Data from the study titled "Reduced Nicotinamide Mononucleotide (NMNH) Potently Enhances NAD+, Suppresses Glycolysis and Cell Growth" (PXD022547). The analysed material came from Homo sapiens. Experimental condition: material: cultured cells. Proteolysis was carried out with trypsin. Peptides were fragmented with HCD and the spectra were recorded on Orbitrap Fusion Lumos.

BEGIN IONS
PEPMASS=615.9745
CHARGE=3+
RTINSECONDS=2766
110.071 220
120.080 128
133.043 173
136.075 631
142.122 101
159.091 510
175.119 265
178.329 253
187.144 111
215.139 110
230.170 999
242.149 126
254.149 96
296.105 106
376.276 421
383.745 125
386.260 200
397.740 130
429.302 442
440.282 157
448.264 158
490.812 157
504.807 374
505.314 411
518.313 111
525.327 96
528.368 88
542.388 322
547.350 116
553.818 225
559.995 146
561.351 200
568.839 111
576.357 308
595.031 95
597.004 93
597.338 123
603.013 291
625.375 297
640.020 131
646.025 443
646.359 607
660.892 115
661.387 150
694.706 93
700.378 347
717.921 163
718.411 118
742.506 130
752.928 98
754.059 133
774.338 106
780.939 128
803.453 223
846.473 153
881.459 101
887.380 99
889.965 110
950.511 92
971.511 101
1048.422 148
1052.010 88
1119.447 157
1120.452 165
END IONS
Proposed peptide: AK[TMT6plex]LWAC[Carbamidomethyl]NFC[Carbamidomethyl]YQR
Certainty: 30%
Not ruled out: another sequence or form - 70%
Explained peaks:
230.17,tag ion
136.08,imm. Y
159.09,imm. W
429.30,b2
542.39,b3
175.12,y1
133.04,imm. C(cam)
120.08,imm. F
887.38,y6